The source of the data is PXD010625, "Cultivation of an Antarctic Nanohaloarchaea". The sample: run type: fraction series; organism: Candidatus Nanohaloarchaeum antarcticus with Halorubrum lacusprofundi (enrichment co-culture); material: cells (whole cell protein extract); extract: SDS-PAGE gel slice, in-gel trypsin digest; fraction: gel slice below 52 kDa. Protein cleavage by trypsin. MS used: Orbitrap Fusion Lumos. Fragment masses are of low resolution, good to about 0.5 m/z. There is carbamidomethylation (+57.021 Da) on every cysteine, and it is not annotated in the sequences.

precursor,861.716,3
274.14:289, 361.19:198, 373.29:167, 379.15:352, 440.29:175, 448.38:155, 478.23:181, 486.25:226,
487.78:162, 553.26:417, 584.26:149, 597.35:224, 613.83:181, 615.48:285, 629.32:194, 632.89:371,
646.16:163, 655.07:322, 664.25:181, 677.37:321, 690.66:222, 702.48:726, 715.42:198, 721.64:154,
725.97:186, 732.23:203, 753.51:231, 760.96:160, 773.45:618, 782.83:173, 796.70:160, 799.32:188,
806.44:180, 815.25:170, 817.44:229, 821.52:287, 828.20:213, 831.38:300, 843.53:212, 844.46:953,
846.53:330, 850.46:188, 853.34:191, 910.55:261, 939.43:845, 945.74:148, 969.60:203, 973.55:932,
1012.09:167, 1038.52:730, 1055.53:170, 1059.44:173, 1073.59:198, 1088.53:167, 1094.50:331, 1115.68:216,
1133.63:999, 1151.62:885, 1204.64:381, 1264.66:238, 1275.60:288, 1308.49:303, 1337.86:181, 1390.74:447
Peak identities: 274.14 is y2, 373.29 is y3, 486.25 is y4, 615.48 is y5, 702.48 is y6, 773.45 is y7, 844.46 is y8, 973.55 is y9, 1133.63 is y10, 1204.64 is y11, 1275.60 is y12, 1390.74 is y13, 379.15 is b3, 478.23 is b4, 1094.50 is b10, 1308.49 is b12, 655.07 is b12++, 725.97 is b14++, 629.32 is y12-H2O++, 361.19 is b3-H2O, 597.35 is y5-H2O or b11++
Leading candidate: CFAVAEADDDVDAACEAASELVVR
Conf.: confident
Modifications: only the fixed ones
Elemental formula: C106H167N29O42S2
Monoisotopic mass: 2582.1265 Da
Bond coverage: 15 of 23
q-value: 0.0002
Residues whose order the peaks leave open: C1-A3, A5-D10, V23-R24